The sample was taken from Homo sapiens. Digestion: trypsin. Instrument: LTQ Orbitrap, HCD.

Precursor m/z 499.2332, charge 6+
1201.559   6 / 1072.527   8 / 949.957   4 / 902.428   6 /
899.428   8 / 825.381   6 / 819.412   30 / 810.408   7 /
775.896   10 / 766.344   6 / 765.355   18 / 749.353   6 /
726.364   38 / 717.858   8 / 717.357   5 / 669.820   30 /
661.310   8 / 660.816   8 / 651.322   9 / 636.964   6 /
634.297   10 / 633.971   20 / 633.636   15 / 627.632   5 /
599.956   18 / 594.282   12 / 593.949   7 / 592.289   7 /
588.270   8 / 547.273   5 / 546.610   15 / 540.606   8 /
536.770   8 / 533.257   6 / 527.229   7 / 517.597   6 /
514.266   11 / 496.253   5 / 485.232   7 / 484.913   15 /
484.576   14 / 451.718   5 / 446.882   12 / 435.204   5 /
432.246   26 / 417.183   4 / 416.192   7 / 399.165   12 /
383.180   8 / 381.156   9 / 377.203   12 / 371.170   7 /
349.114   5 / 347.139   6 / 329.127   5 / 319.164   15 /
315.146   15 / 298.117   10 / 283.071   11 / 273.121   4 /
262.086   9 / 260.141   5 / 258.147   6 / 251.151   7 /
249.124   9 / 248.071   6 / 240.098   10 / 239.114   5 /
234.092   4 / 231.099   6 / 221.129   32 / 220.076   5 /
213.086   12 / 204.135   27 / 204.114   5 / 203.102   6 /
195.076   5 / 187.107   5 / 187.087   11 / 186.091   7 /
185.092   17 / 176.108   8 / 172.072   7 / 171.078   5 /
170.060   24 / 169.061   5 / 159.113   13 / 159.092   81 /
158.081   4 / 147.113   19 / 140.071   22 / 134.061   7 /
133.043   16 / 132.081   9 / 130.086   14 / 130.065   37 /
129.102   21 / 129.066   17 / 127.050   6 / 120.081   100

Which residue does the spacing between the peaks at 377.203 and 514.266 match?
Observed difference: 137.063. Matching residue: histidine (H). Residue mass: 137.059.

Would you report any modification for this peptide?
Yep: carbamidomethylation on C11.

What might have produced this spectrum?
ETWQQGNTFTC(+57.02)SVLHEGLHNHHTEK
Certainty: almost certain

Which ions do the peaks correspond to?
imm. F (120.081), y1-H2O (129.102), y1-NH3 (130.086), imm. C(cam) (133.043), y1 (147.113), imm. W (159.092), int(SV-CO) (159.113), int(GN) (172.072), int(SV) (187.107), a2 (203.102), b2-H2O (213.086), int(C(+57.02)S-CO) (220.076), b2 (231.099), int(TC(+57.02)-CO) (234.092), int(HT) (239.114), int(C(+57.02)S) (248.071), y4-NH3(2+) (249.124), int(LH) (251.151), y2-H2O (258.147), int(TC(+57.02)) (262.086), int(GNT) (273.121), int(WQ) (315.146), int(C(+57.02)SV-H2O) (329.127), int(C(+57.02)SV) (347.139), y3 (377.203), y6(2+) (383.180), b3-H2O (399.165), int(TWQ) (416.192), b3 (417.183), y11(3+) (446.882), y7(2+) (451.718), y12(3+) (484.576), y12(3+) isotope (484.913), y4-H2O (496.253), y4 (514.266), y13(3+) (517.597), b4-H2O (527.229), y9(2+) (536.770), y14(3+) (546.610), y10-H2O(2+) (592.289), y15(3+) (599.956), y16(3+) (633.636), y16(3+) isotope (633.971), y5-NH3 (634.297), y5 (651.322), y11-H2O(2+) (660.816), y11-NH3(2+) (661.310), y11(2+) (669.820), y12-H2O(2+) (717.357), y12-NH3(2+) (717.858), y12(2+) (726.364), y6 (765.355), y13(2+) (775.896), y14-H2O(2+) (810.408), y14(2+) (819.412), y15(2+) (899.428), y7 (902.428), y16(2+) (949.957), y9 (1072.527), y10 (1201.559)

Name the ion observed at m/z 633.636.
Identity of m/z 633.636: y16(3+) - the last 16 residues (TCSVLHEGLHNHHTEK), charge 3+.